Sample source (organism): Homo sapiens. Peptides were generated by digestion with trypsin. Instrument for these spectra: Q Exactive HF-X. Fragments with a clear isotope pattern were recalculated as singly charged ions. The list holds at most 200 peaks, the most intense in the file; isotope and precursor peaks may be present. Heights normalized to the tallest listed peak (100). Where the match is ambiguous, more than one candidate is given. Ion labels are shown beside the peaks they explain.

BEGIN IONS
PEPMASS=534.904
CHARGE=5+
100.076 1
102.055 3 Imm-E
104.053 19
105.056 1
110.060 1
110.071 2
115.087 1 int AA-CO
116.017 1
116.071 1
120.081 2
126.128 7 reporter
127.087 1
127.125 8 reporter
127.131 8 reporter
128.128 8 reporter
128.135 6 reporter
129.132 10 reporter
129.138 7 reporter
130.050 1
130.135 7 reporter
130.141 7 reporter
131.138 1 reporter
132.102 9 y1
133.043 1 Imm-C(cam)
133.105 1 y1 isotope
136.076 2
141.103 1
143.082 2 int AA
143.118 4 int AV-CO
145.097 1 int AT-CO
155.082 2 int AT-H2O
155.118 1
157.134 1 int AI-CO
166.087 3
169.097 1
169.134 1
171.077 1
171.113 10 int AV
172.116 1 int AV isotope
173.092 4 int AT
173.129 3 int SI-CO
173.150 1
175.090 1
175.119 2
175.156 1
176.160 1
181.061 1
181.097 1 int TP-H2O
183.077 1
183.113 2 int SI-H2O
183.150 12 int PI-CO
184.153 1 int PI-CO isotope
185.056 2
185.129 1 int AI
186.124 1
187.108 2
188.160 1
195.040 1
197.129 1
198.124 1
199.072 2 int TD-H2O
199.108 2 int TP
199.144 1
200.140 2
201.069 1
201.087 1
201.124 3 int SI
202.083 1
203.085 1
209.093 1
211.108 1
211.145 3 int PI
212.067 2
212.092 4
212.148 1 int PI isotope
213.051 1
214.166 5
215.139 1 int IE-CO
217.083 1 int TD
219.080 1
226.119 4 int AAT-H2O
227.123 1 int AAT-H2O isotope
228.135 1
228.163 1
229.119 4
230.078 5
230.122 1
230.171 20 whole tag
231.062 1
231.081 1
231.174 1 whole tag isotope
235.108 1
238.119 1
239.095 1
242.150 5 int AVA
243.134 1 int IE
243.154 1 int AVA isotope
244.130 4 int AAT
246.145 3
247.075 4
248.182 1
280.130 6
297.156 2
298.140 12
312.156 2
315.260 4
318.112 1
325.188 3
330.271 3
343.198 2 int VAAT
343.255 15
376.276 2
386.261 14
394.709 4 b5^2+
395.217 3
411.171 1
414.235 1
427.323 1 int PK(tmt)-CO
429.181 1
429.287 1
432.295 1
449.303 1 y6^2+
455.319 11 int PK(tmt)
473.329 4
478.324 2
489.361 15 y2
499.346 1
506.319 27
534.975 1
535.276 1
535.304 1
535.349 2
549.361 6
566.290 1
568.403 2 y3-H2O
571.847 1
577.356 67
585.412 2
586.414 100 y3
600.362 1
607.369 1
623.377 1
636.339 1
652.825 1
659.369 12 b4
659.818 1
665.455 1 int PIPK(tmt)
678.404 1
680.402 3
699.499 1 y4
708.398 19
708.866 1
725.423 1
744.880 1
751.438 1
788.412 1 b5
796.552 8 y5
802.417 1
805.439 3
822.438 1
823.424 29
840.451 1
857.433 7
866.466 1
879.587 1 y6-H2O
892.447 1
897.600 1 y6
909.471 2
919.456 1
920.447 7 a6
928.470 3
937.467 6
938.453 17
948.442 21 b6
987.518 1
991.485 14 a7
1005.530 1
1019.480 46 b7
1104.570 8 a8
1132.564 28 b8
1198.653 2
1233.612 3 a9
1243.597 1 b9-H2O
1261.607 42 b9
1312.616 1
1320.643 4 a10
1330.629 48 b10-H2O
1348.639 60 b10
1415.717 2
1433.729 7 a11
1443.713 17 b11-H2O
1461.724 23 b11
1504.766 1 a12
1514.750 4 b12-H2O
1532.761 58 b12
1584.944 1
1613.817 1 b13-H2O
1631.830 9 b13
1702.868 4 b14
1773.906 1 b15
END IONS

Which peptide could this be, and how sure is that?
(tmt)-RGTDEC(cam)AIESIAVAATPIPK(tmt)L - confident

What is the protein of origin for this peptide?
Dipeptidyl peptidase 1 (CTSC, P53634), residues 443 to 463.

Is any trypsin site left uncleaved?
The count is 2, after R1 and K20.

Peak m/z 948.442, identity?
The ion at m/z 948.442 is b6, corresponding to the first 6 residues (RGTDEC), charge 1+.